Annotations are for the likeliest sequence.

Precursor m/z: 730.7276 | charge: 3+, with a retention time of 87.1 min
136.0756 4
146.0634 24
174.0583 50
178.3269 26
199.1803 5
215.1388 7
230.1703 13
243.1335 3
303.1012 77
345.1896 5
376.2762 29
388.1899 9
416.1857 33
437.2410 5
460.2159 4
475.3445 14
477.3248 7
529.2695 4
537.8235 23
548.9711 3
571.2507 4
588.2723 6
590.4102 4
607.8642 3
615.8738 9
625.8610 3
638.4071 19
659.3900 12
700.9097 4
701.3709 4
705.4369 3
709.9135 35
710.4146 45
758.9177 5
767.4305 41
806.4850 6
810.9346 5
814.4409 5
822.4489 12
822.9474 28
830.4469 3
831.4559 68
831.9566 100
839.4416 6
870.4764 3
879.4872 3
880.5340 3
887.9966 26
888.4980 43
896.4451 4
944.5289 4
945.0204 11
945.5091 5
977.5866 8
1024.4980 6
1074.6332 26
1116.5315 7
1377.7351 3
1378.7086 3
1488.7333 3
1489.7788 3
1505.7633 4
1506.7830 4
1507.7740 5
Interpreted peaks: y1 at 376.2762 | y2 at 475.3445 | y3 at 638.4071 | y5 at 880.5340 | y6 at 977.5866 | y7 at 1074.6332 | y7^2 at 537.8235 | y8^2 at 615.8738 | y9^2 at 659.3900 | y10^2 at 709.9135 | y11^2 at 767.4305 | y12^2 at 831.4559 | y13^2 at 887.9966 | b1 at 174.0583 | b2 at 303.1012 | b3 at 416.1857 | b4 at 529.2695 | b9 at 1116.5315 | y10-H2O^2 at 700.9097 | y11-NH3^2 at 758.9177 | y12-H2O^2 at 822.4489 | y12-NH3^2 at 822.9474 | y13-NH3^2 at 879.4872 | a1 at 146.0634 | a3 at 388.1899 | internal-EL-CO at 215.1388 | internal-EL at 243.1335 | internal-TSR at 345.1896 | internal-PPLE at 437.2410 | internal-DTSR at 460.2159 | Imm-Y at 136.0756 | intact tag at 230.1703 | y10^2 13C at 710.4146 | y12^2 13C at 831.9566 | y13^2 13C at 888.4980
Possible identities:
1. [Acetyl]-MELIQDTSRPPLEYVK[TMT6plex] (99%)
Calculated monoisotopic mass: 2189.1605 Da; Precursor error: +0.2 ppm; Backbone bonds with an ion: 14 of 15; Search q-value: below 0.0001; Observed mass: 2189.161 Da

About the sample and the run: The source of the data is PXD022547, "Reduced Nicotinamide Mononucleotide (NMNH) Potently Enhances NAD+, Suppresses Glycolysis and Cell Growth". The analysed material came from Homo sapiens. Experimental condition: material: cultured cells. Protein cleavage by trypsin. Precursors were fragmented using HCD; instrument: Orbitrap Fusion Lumos.